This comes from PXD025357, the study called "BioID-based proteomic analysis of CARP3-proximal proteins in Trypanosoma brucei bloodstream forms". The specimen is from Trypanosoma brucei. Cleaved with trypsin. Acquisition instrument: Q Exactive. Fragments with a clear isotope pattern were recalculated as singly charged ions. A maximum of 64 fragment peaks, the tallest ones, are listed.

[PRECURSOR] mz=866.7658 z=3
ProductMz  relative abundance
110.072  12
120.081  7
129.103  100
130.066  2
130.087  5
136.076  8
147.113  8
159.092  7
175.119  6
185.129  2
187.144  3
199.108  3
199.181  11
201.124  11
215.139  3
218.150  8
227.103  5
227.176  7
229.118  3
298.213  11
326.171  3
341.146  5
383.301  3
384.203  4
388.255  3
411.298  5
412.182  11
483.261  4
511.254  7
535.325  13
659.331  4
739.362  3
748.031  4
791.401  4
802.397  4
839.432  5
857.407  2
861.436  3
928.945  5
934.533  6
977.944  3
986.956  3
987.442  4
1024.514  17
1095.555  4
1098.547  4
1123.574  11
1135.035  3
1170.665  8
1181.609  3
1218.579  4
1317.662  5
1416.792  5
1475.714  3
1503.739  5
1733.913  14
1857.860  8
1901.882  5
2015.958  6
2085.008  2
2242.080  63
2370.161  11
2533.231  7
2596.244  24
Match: DLKPENAVLDADGHVC(cam)LTDFGLAK
Certainty: fairly confident
Formula: C113H180N30O38S
Monoisotopic mass: 2597.2796 Da
Mass error: -1.5 ppm
Bonds covered: 10 of 23
Protein: Rac serine-threonine kinase, putative (Tb06.4M18.630, Q584T1)
Species: Trypanosoma brucei
Observed mass: 2597.276 Da
Residues the ladder does not order: D1-L2, P4-D10, A11-D12, G13-H14, C16-D19, G21-L22
Interpreted peaks: [(110.072, "imm. H"), (120.081, "imm. F"), (129.103, "y1-H2O"), (130.087, "y1-NH3"), (147.113, "y1"), (201.124, "a2"), (218.150, "y2"), (229.118, "b2"), (341.146, "int. PEN"), (388.255, "y4"), (412.182, "int. PENA"), (511.254, "int. PENAV"), (535.325, "y5"), (659.331, "y12^2"), (748.031, "y21^3"), (1024.514, "y9"), (1123.574, "y10"), (1317.662, "y12"), (1475.714, "b14"), (1503.739, "y14"), (2242.080, "y21"), (2370.161, "y22")]